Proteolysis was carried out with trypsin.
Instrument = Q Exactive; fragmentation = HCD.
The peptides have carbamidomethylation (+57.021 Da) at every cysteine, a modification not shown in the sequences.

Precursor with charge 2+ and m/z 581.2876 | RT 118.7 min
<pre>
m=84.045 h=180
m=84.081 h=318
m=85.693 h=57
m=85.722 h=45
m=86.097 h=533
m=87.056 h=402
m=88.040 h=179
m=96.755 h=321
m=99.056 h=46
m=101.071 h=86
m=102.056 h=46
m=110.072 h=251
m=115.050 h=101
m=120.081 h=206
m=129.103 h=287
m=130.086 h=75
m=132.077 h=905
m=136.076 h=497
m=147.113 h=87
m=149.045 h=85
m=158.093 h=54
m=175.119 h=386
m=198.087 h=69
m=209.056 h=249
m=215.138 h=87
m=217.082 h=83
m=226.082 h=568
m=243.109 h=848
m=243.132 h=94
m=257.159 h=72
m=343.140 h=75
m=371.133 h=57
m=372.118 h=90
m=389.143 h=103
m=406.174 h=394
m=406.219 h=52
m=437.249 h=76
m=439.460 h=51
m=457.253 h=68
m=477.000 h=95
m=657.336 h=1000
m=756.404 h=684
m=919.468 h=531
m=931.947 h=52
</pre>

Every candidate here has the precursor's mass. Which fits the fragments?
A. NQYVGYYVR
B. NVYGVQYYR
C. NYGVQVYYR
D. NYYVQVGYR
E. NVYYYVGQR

A - NQYVGYYVR.

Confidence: 0.99
Labelled peaks: immonium Q-NH3 = 84.05, a1 = 87.06, immonium Q = 101.07, immonium Y = 136.08, y1-NH3 = 158.09, y1 = 175.12, b2-NH3 = 226.08, b2 = 243.11, y2-NH3 = 257.16, b3-NH3 = 389.14, b3 = 406.17, y3 = 437.25, y5 = 657.34, y6 = 756.40, y7 = 919.47